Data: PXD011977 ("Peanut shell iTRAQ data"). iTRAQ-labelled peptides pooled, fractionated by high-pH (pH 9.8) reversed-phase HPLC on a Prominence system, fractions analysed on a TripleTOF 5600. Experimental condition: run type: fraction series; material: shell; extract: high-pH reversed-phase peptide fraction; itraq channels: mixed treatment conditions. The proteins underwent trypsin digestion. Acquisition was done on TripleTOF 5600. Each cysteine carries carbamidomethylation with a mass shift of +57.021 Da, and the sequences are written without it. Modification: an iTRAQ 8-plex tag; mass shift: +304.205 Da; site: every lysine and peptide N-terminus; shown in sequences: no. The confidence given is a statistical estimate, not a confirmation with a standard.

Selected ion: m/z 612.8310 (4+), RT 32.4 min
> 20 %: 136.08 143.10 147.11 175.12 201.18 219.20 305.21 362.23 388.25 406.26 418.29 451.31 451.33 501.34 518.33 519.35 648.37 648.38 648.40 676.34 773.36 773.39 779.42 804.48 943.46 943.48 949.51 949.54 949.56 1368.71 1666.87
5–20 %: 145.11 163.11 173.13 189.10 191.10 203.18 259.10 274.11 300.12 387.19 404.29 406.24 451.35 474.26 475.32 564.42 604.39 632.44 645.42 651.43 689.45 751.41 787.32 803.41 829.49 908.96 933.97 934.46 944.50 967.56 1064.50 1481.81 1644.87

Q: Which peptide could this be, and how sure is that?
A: TLIGDYLGERDEMSLK - 0.99

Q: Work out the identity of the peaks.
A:
| m/z | ion |
|---|---|
| 451.31 | y1 |
| 651.43 | y3 |
| 1368.71 | y9 |
| 1481.81 | y10 |
| 1644.87 | y11 |
| 908.96 | y13^2+ |
| 406.26 | b1 |
| 519.35 | b2 |
| 632.44 | b3 |
| 689.45 | b4 |
| 804.48 | b5 |
| 1666.87 | b12 |
| 676.34 | y9-NH3^2+ |
| 501.34 | b2-H2O |
| 949.54 | b6-H2O |
| 933.97 | b14-H2O^2+ |
| 934.46 | b14-NH3^2+ |
| 136.08 | Y immonium |
| 305.21 | cleaved tag |

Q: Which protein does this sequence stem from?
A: SEC7 domain-containing protein (Ahy_B04g071711, A0A444ZLF4), residues 674 to 689; number of other genes with the same peptide: 1.

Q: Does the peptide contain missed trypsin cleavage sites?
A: 1, C-terminal to R10.

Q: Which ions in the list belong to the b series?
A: b1, b2, b3, b4, b5 and b12.